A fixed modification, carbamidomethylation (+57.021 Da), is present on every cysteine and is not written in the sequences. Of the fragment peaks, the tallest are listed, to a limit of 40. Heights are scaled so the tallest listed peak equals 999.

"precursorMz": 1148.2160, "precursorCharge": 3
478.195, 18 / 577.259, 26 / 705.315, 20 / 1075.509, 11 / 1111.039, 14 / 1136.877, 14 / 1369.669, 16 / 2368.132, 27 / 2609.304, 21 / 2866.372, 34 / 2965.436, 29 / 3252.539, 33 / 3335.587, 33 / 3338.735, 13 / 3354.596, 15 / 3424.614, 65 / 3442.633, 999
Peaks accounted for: 1111.039 is y20(2+); 2368.132 is y21; 2609.304 is y23; 1369.669 is y24(2+); 2866.372 is y25; 2965.436 is y26; 478.195 is b4; 577.259 is b5; 705.315 is b6; 1075.509 is b9; 3252.539 is b28; 3335.587 is b29-H2O; 3442.633 is precursor
Best candidate: YNAEVQELQFDATSQSHTIEKPFTITWSTA (prob. 60%)
Precursor neutral mass: 3441.626 Da

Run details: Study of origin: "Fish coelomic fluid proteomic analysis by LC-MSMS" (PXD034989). Proteins were cut into peptides with trypsin. Instrument for these spectra: timsTOF Pro.